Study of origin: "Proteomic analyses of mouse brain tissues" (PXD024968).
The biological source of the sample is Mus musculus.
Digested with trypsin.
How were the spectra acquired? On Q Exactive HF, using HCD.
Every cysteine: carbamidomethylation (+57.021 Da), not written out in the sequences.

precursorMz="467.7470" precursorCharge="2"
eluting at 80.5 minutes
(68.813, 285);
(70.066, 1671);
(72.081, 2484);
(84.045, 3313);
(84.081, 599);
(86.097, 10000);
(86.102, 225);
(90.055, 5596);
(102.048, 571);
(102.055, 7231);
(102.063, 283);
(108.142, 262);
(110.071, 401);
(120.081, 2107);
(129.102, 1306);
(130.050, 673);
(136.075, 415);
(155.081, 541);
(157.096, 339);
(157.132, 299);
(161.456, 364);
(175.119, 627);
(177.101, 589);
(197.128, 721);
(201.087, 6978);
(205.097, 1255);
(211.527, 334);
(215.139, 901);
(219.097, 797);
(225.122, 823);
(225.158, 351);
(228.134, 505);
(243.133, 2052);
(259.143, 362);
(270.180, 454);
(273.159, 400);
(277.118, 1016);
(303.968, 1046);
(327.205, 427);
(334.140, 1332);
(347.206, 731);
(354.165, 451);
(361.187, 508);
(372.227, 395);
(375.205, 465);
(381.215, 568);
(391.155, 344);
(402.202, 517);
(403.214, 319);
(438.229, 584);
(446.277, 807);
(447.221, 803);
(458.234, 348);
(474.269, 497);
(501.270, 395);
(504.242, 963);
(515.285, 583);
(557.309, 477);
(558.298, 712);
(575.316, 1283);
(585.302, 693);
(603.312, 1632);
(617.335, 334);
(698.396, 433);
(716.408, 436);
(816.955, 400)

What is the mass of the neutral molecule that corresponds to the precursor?
933.479 Da, which is the difference m/z − 1.00728 multiplied by 2.

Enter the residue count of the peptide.
Its length is 9 residues.

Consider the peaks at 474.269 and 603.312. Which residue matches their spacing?
The gap is 129.043, which matches glutamate (E), residue mass 129.043.

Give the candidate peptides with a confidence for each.
VGLGFELEA (0.99)

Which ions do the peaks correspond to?
mz,ion
72.081,V immonium
84.045,E-H2O immonium
86.097,L/I immonium
90.055,y1
102.055,E immonium
120.081,F immonium
129.102,a2
157.096,b2
177.101,int GF-CO
201.087,y2-H2O
205.097,int GF
215.139,int EL-CO
219.097,y2
225.122,int EL-H2O
228.134,int GLG
243.133,int EL
270.180,b3
277.118,int FE
327.205,b4
334.140,int GFE
375.205,int GLGF
446.277,a5
447.221,int LGFE
474.269,b5
575.316,a6
585.302,b6-H2O
603.312,b6

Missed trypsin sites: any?
None present.

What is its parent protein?
Non-selective voltage-gated ion channel VDAC3 (Vdac3, Q60931), residues 275 to 283.

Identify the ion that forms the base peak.
At m/z 86.097: L/I immonium, corresponding to the immonium ion of leucine or isoleucine.